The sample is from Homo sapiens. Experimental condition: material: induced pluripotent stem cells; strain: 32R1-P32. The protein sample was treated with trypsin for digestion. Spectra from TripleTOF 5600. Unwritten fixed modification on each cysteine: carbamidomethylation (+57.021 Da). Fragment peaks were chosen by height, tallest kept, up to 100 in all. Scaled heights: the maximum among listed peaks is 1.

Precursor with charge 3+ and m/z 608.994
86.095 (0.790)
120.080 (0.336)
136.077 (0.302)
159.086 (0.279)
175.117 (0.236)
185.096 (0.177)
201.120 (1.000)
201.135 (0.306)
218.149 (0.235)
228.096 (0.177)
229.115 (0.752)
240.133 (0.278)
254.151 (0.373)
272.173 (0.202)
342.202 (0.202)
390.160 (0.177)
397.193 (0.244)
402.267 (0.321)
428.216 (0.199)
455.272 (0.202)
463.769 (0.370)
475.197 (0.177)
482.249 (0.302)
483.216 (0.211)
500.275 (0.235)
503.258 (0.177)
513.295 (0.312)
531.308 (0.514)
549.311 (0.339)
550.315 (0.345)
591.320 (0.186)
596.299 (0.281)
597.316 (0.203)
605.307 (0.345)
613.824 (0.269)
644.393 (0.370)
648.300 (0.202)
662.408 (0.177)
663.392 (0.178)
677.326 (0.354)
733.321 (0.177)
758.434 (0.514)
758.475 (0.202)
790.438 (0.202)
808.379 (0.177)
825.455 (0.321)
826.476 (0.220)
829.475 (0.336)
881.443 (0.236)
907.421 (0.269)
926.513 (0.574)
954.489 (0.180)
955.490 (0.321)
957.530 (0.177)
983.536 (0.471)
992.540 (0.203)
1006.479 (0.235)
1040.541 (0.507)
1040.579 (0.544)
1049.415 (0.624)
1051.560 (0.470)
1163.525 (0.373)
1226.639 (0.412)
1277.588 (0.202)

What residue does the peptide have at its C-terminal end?
Lysine [K].

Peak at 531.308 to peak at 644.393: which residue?
Observed 113.085, residue mass 113.084, matched to leucine or isoleucine (L/I).

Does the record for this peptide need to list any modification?
None to report.

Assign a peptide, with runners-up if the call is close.
DLLGTVWGGPANLEAIAK [99%]

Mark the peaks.
m/z 218.149: y2
m/z 402.267: y4
m/z 531.308: y5
m/z 644.393: y6
m/z 758.434: y7
m/z 829.475: y8
m/z 926.513: y9
m/z 463.769: y9(2+)
m/z 983.536: y10
m/z 1040.579: y11
m/z 1226.639: y12
m/z 613.824: y12(2+)
m/z 229.115: b2
m/z 342.202: b3
m/z 500.275: b5
m/z 513.295: y5-H2O
m/z 605.307: y12-NH3(2+)
m/z 790.438: y16-NH3(2+)
m/z 482.249: b5-H2O
m/z 881.443: b9-H2O
m/z 201.120: a2
m/z 596.299: internal-PANLEA
m/z 86.095: immonium L/I